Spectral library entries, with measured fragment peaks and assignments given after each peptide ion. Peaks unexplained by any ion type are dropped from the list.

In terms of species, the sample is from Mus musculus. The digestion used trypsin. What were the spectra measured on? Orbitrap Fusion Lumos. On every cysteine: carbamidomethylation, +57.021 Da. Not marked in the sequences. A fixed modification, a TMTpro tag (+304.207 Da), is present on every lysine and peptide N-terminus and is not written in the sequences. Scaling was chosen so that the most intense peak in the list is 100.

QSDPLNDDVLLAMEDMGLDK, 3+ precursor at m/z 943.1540
- 228.136=4 <internal-LN>
- 230.079=9 <internal-ND>
- 261.091=7 <internal-ME>
- 305.214=6 <intact tag>
- 345.106=14 <internal-NDD>
- 376.118=6 <internal-MED>
- 433.275=11 <b1+>
- 451.323=26 <y1+>
- 520.309=6 <b2+>
- 555.245=21 <internal-PLNDD>
- 566.347=19 <y2+>
- 635.334=100 <b3+>
- 679.435=9 <y3+>
- 736.452=26 <y4+>
- 845.476=33 <b5+>
- 867.502=9 <y5+>
- 959.520=7 <b6+>
- 982.527=9 <y6+>
- 1189.565=28 <b8+>
- 1288.654=10 <b9+>
- 1401.714=5 <b10+>
Probability correct: 99%